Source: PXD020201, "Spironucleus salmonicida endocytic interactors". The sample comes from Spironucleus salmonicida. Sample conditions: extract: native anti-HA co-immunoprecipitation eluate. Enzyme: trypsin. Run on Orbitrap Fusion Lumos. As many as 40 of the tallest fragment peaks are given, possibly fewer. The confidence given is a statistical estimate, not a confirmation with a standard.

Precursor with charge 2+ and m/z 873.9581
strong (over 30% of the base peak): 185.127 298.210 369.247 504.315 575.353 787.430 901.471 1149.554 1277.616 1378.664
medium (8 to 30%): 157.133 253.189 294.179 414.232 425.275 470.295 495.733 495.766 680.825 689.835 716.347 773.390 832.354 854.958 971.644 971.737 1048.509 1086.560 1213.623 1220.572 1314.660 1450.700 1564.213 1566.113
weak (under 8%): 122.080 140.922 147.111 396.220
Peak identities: 147.111 y1+ | 157.133 a2+ | 185.127 b2+ | 294.179 y2+ | 298.210 b3+ | 369.247 b4+ | 470.295 b5+ | 504.315 y4+ | 575.353 y5+ | 680.825 y13-H2O++ | 689.835 y13++ | 716.347 y14-H2O++ | 773.390 y15-NH3++ | 787.430 y7+ | 901.471 y8+ | 1048.509 y9+ | 1149.554 y10+ | 1277.616 y12+ | 1314.660 y13-CH4SO+ | 1378.664 y13+
Assignment: AILATGATM[+15.9949]NPDAPLFK
Posterior probability: 99%
Bonds covered: 12 of 16 | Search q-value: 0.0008 | Protein match: Pyruvate kinase (SS50377_16865, V6LRS9) | Order taken from the database: A1-I2, G6-A7, P11-D12, P14-L15